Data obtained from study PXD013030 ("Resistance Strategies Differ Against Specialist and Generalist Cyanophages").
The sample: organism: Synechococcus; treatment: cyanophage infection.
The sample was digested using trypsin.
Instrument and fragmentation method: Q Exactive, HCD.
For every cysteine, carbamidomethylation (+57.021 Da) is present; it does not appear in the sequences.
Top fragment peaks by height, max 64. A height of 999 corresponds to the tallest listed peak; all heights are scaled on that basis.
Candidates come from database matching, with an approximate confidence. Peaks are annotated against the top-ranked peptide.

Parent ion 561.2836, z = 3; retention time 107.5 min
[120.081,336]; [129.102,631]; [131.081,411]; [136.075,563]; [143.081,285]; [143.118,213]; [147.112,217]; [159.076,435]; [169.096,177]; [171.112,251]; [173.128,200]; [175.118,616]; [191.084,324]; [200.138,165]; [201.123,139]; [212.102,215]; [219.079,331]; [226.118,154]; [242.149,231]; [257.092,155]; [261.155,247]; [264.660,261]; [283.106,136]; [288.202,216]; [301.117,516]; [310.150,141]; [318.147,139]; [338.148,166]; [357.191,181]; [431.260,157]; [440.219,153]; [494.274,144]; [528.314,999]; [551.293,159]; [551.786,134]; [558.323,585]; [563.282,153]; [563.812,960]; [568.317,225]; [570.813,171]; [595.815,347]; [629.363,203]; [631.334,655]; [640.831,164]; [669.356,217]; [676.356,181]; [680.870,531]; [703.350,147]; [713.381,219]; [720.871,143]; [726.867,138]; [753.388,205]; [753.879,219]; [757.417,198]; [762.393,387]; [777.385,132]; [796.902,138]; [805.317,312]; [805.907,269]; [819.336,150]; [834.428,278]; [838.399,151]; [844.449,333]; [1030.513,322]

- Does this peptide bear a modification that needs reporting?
  No.

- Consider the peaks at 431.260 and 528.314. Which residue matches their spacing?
  The distance between the peaks is 97.054, which fits the residue mass of proline (P), 97.053.

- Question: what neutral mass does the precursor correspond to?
  In daltons, 1680.829, from (m/z − 1.00728) × 3.

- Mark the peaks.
  129.102 -> y(1)-H2O, 131.081 -> y(3)²⁺, 147.112 -> y(1), 159.076 -> b(2), 212.102 -> b(3)-H2O, 261.155 -> y(3), 264.660 -> y(6)²⁺, 310.150 -> int. TAH, 431.260 -> y(5), 528.314 -> y(6), 629.363 -> y(7), 640.831 -> y(13)²⁺, 676.356 -> y(14)²⁺, 726.867 -> y(15)²⁺, 753.388 -> y(16)-H2O²⁺, 753.879 -> y(16)-NH3²⁺, 762.393 -> y(16)²⁺, 796.902 -> y(17)-H2O²⁺, 805.907 -> y(17)²⁺, 838.399 -> b(9), 844.449 -> y(9), 1030.513 -> y(11)

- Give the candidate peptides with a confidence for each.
  ASATAHIGETNTPGLGGK
Assignment confidence: good, 90%

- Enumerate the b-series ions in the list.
  b2 and b9.